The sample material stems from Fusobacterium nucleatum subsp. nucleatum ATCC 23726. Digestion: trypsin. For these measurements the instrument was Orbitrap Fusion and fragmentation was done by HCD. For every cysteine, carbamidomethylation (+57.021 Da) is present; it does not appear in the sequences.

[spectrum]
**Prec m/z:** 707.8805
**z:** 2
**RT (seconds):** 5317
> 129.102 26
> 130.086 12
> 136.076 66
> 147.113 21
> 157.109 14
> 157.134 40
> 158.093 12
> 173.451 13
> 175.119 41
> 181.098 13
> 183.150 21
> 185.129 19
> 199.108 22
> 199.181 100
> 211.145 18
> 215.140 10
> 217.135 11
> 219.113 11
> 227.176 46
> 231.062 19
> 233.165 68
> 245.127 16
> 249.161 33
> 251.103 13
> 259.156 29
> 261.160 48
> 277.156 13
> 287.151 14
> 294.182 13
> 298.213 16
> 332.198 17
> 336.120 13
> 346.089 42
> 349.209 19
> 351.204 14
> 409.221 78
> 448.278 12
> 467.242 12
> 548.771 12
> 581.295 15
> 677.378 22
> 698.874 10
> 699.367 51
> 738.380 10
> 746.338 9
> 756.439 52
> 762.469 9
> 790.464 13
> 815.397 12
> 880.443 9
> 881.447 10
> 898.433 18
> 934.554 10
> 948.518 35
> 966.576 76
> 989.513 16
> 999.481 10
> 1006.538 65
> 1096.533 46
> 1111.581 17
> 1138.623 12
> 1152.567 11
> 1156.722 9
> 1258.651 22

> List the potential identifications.
RFYPIITDFSR
Match probability: 99%
Close rivals: nothing close

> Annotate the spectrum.
m/z 175.119: y1
m/z 409.221: y3
m/z 738.380: y6
m/z 948.518: y8
m/z 1111.581: y9
m/z 1258.651: y10
m/z 467.242: b3
m/z 677.378: b5
m/z 790.464: b6
m/z 1006.538: b8
m/z 157.109: y1-H2O
m/z 158.093: y1-NH3
m/z 245.127: y2-NH3
m/z 287.151: b2-NH3
m/z 989.513: b8-NH3
m/z 762.469: a6
m/z 698.874: p-H2O++
m/z 699.367: p-NH3++
m/z 136.076: immonium Y
Probably co-isolated: LFAAETAMEVTTK (2+, m/z 706.36): y1 147.113, b2 261.160, b3 332.198, y3 349.209, y4 448.278, y8 880.443